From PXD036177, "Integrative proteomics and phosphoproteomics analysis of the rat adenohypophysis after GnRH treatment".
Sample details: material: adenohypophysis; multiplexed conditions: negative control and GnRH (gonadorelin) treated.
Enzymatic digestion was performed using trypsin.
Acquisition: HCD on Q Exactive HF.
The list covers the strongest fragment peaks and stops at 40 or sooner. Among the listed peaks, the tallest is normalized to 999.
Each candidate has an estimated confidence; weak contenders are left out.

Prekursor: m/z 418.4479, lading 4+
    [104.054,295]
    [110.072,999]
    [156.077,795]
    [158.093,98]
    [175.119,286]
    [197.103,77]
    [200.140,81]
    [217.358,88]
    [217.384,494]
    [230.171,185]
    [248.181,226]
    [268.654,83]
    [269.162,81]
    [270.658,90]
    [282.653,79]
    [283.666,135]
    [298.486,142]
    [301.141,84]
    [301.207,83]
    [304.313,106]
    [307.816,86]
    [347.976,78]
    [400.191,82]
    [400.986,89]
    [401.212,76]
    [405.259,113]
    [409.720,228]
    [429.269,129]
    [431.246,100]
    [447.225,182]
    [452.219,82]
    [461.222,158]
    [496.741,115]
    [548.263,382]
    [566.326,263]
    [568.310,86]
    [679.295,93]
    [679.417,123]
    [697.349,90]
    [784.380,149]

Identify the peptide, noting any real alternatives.
[TMT6plex]-NSHESHAMMNQR 99%

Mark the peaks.
110.072 imm. H | 548.263 y4 | 104.054 imm. M | 175.119 y1 | 230.171 cleaved tag | 461.222 b6(2+) | 784.380 b5 | 496.741 b7(2+) | 431.246 b2 | 158.093 y1-NH3 | 679.295 y5 | 697.349 b4 | 307.816 b6(3+) | 568.310 b3 | 400.191 y3-NH3 | 452.219 b6-H2O(2+)

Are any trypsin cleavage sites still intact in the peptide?
None were missed.

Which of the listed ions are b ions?
b2, b3, b4, b5, b6 and b7.

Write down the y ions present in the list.
y1, y4 and y5.

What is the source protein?
Rho guanine nucleotide exchange factor 10 (Arhgef10, A6IWD5), residues 689 to 700; it is shared, with other genes numbering 1.